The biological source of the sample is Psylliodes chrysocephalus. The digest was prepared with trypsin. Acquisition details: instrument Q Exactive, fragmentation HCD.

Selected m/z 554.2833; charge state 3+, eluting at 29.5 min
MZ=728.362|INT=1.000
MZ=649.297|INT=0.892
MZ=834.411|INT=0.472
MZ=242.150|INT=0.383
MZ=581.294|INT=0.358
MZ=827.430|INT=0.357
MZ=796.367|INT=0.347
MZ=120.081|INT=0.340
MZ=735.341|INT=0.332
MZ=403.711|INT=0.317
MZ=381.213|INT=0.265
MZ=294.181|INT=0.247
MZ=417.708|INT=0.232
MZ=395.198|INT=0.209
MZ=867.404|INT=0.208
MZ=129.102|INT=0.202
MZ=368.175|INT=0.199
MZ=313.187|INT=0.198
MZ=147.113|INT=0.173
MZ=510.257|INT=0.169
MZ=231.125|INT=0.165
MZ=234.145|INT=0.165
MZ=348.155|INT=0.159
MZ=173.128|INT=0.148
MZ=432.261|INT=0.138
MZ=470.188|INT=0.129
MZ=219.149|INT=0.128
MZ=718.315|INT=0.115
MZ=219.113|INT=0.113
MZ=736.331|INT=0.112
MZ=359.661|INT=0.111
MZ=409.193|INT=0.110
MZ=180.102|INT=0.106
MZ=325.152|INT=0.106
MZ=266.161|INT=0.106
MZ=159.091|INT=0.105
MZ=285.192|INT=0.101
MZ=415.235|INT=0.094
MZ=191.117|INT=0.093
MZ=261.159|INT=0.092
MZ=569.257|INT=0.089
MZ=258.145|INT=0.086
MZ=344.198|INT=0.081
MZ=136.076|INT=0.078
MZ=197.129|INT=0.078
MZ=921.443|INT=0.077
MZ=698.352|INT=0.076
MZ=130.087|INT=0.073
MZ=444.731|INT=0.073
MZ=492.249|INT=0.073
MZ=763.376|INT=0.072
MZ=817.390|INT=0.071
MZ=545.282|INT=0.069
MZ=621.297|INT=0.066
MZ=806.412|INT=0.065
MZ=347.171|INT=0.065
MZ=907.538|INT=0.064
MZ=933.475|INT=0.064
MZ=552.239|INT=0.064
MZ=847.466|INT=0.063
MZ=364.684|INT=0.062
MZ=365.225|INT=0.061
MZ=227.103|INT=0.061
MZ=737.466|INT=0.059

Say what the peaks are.
120.081 = imm. F, 129.102 = y1-H2O, 130.087 = y1-NH3, 147.113 = y1, 191.117 = int. FA-CO, 219.113 = int. FA, 227.103 = int. PE, 234.145 = y2, 266.161 = b2, 313.187 = int. NVV, 348.155 = int. FAE, 359.661 = b6-NH3(2+), 364.684 = y6(2+), 368.175 = b6(2+), 381.213 = y3, 409.193 = b7-NH3(2+), 417.708 = b7(2+), 470.188 = int. PEEN, 492.249 = y4-H2O, 510.257 = y4, 569.257 = int. PEENV, 581.294 = y5, 621.297 = b5, 718.315 = b6-NH3, 728.362 = y6, 735.341 = b6, 806.412 = a7, 817.390 = b7-NH3, 827.430 = y7, 834.411 = b7, 933.475 = b8

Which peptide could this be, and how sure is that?
#1 KHPEENVVFAEFSK (confidence 99%)

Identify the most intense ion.
The ion observed at m/z 728.362 is y6. It represents the last 6 residues (FAEFSK), charge 1+.

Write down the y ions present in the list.
y1, y2, y3, y4, y5, y6 and y7.

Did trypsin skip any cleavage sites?
The count is 1, after K1.